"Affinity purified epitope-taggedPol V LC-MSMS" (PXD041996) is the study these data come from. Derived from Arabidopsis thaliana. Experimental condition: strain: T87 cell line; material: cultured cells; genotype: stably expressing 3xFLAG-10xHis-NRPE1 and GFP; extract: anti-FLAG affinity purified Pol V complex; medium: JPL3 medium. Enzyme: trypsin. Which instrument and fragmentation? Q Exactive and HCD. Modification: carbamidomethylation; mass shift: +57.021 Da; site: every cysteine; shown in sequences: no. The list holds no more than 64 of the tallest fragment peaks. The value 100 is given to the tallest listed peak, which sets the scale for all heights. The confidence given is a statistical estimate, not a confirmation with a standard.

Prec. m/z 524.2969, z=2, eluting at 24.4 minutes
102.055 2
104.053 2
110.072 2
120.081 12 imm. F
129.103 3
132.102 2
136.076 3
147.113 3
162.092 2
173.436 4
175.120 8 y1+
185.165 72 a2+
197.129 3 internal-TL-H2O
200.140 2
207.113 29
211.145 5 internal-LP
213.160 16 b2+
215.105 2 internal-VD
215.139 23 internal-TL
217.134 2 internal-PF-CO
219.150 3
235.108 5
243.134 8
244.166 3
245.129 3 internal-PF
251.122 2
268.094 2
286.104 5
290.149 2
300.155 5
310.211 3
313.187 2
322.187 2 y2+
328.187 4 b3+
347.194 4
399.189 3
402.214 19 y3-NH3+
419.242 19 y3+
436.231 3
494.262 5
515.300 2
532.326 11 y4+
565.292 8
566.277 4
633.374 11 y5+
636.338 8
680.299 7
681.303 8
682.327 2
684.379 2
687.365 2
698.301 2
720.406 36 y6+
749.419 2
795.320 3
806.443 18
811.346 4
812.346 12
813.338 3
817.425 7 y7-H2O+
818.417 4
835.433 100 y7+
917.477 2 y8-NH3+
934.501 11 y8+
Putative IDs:
1) LVDSTLPFR	99%
Elemental formula: C48H78N12O14 | Theoretical neutral mass: 1046.5760 Da | Precursor mass error: +3.1 ppm | Matched intensity: 65% | Cleavages seen: 8 of 8 | Neutral mass: 1046.579 Da | Order taken from the database: none